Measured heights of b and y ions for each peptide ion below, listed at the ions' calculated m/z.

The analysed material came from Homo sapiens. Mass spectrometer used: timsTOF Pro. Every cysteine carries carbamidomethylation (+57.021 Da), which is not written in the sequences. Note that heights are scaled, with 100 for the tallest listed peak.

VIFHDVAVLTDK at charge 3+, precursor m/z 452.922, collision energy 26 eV
MZ=262.1397|INT=100 <y2>
MZ=356.1949|INT=9 <b6^2>
MZ=363.1874|INT=53 <y3>
MZ=476.2715|INT=46 <y4>
MZ=499.2693|INT=50 <y9^2>
MZ=572.8035|INT=78 <y10^2>
MZ=575.3399|INT=28 <y5>
MZ=612.3140|INT=33 <b5>
MZ=629.3455|INT=71 <y11^2>
MZ=646.3770|INT=50 <y6>
MZ=711.3824|INT=24 <b6>
MZ=745.4454|INT=33 <y7>
MZ=782.4196|INT=52 <b7>
MZ=860.4724|INT=60 <y8>
MZ=881.4880|INT=10 <b8>
MZ=997.5313|INT=9 <y9>

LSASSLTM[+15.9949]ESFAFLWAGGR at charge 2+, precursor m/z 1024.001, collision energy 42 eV
MZ=289.1619|INT=47 <y3>
MZ=360.1990|INT=46 <y4>
MZ=446.2245|INT=39 <b5>
MZ=546.2783|INT=100 <y5>
MZ=559.3086|INT=51 <b6>
MZ=659.3624|INT=53 <y6>
MZ=660.3563|INT=58 <b7>
MZ=806.4308|INT=27 <y7>
MZ=807.3917|INT=42 <b8>
MZ=877.4679|INT=57 <y8>
MZ=936.4343|INT=47 <b9>
MZ=1023.4663|INT=42 <b10>
MZ=1024.5363|INT=21 <y9>
MZ=1111.5684|INT=31 <y10>
MZ=1240.6110|INT=19 <y11>
MZ=1241.5718|INT=55 <b12>
MZ=1387.6464|INT=25 <y12>
MZ=1388.6403|INT=9 <b13>
MZ=1488.6940|INT=21 <y13>

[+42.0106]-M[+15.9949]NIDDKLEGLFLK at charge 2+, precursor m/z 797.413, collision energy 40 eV
MZ=260.1969|INT=47 <y2>
MZ=304.0962|INT=95 <b2>
MZ=407.2653|INT=71 <y3>
MZ=417.1802|INT=38 <b3>
MZ=520.3494|INT=34 <y4>
MZ=532.2072|INT=15 <b4>
MZ=577.3708|INT=100 <y5>
MZ=647.2341|INT=16 <b5>
MZ=706.4134|INT=53 <y6>
MZ=775.3291|INT=20 <b6>
MZ=819.4975|INT=83 <y7>
MZ=888.4131|INT=70 <b7>
MZ=947.5924|INT=21 <y8>
MZ=1017.4557|INT=20 <b8>
MZ=1062.6194|INT=15 <y9>
MZ=1074.4772|INT=27 <b9>
MZ=1177.6464|INT=29 <y10>
MZ=1187.5613|INT=18 <b10>
MZ=1290.7303|INT=21 <y11>
MZ=1334.6296|INT=6 <b11>
MZ=1404.7733|INT=9 <y12>
MZ=1447.7137|INT=6 <b12>

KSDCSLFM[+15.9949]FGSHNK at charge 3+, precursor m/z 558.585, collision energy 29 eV
MZ=261.1557|INT=57 <y2>
MZ=345.1719|INT=48 <y6^2>
MZ=346.1576|INT=49 <b6^2>
MZ=398.2146|INT=23 <y3>
MZ=485.2467|INT=45 <y4>
MZ=493.2095|INT=100 <b8^2>
MZ=542.2681|INT=66 <y5>
MZ=578.2239|INT=31 <b5>
MZ=595.2545|INT=61 <b10^2>
MZ=672.2972|INT=18 <y11^2>
MZ=689.3365|INT=46 <y6>
MZ=691.3079|INT=50 <b6>
MZ=773.3267|INT=40 <y13^2>
MZ=836.3719|INT=9 <y7>
MZ=838.3763|INT=40 <b7>
MZ=983.4404|INT=19 <y8>
MZ=1183.5564|INT=19 <y10>

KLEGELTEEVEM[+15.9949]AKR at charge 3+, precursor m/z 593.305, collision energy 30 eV
MZ=242.1863|INT=41 <b2>
MZ=325.6682|INT=63 <y5^2>
MZ=374.2510|INT=41 <y3>
MZ=375.2024|INT=33 <y6^2>
MZ=428.2504|INT=44 <b4>
MZ=439.7237|INT=40 <y7^2>
MZ=504.2449|INT=44 <y8^2>
MZ=521.2864|INT=61 <y4>
MZ=554.7688|INT=27 <y9^2>
MZ=557.2930|INT=36 <b5>
MZ=611.3108|INT=32 <y10^2>
MZ=629.3141|INT=20 <b11^2>
MZ=650.3290|INT=100 <y5>
MZ=670.3770|INT=32 <b6>
MZ=675.8321|INT=38 <y11^2>
MZ=704.3428|INT=36 <y12^2>
MZ=749.3975|INT=55 <y6>
MZ=768.8641|INT=37 <y13^2>
MZ=771.4247|INT=13 <b7>
MZ=825.4062|INT=27 <y14^2>
MZ=878.4400|INT=36 <y7>
MZ=900.4673|INT=6 <b8>
MZ=1007.4826|INT=24 <y8>
MZ=1029.5099|INT=41 <b9>
MZ=1108.5303|INT=21 <y9>
MZ=1128.5782|INT=5 <b10>
MZ=1221.6144|INT=23 <y10>
MZ=1257.6208|INT=12 <b11>